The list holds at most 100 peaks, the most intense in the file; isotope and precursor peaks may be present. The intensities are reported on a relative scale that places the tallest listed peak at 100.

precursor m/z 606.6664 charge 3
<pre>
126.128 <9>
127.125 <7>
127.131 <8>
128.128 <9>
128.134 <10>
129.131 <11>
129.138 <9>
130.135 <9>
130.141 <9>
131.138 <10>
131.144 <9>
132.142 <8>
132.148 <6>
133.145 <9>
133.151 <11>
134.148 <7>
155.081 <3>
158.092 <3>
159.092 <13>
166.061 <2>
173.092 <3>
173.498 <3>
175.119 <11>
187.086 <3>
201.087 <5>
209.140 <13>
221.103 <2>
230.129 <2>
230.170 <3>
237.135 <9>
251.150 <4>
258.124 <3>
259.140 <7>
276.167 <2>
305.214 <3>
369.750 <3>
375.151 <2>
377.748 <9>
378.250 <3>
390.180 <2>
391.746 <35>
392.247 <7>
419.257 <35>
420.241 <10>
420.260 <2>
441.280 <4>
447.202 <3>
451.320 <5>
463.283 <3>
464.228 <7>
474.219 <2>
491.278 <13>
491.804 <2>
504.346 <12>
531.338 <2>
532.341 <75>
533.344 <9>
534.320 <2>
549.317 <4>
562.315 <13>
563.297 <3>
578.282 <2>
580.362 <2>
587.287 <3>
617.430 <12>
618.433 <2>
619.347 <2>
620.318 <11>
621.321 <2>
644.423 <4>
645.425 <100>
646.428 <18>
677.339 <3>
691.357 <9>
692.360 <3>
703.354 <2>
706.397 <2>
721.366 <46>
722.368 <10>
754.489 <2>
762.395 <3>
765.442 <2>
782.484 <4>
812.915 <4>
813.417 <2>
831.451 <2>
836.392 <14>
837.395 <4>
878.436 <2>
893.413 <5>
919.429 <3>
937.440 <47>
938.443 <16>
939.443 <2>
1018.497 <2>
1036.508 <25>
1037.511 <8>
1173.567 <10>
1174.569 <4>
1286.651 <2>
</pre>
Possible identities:
1) (tmtpro)-NLLHVTDTGVGMTR - 99%
PTMs: a TMTpro tag on the N-terminus; Organism: Rattus norvegicus; Neutral mass: 1816.977 Da; Residues the ladder does not order: none
Explained peaks: 126.128 = reporter ion, 127.125 = reporter ion, 127.131 = reporter ion, 128.128 = reporter ion, 128.134 = reporter ion, 129.131 = reporter ion, 129.138 = reporter ion, 130.135 = reporter ion, 130.141 = reporter ion, 131.138 = reporter ion, 131.144 = reporter ion, 132.142 = reporter ion, 132.148 = reporter ion, 133.145 = reporter ion, 133.151 = reporter ion, 134.148 = reporter ion, 158.092 = y1-17, 175.119 = y1, 209.140 = internal HV-28, 237.135 = internal HV, 251.150 = internal LH, 259.140 = y2-17, 276.167 = y2, 305.214 = tag ion, 375.151 = internal TDTG, 390.180 = y3-17, 391.746 = b4^2+, 392.247 = b4^2+ M+1, 419.257 = b1, 420.260 = b1 M+1, 441.280 = b5^2+, 447.202 = y4-17, 464.228 = y4, 491.804 = b6^2+, 504.346 = a2, 532.341 = b2, 533.344 = b2 M+1, 549.317 = b7^2+, 563.297 = y5, 578.282 = y11-18^2+, 587.287 = y11^2+, 617.430 = a3, 618.433 = a3 M+1, 619.347 = b9-18^2+, 620.318 = y6, 621.321 = y6 M+1, 645.425 = b3, 646.428 = b3 M+1, 703.354 = y7-18, 706.397 = b11^2+, 721.366 = y7, 722.368 = y7 M+1, 754.489 = a4, 782.484 = b4, 836.392 = y8, 837.395 = y8 M+1, 919.429 = y9-18, 937.440 = y9, 938.443 = y9 M+1, 939.443 = y9 M+2, 1018.497 = y10-18, 1036.508 = y10, 1037.511 = y10 M+1, 1173.567 = y11, 1174.569 = y11 M+1, 1286.651 = y12

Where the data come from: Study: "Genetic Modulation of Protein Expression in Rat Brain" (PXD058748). Taxon: Rattus norvegicus. The sample: material: whole brain. Enzyme: trypsin. These are HCD spectra acquired on Orbitrap Fusion.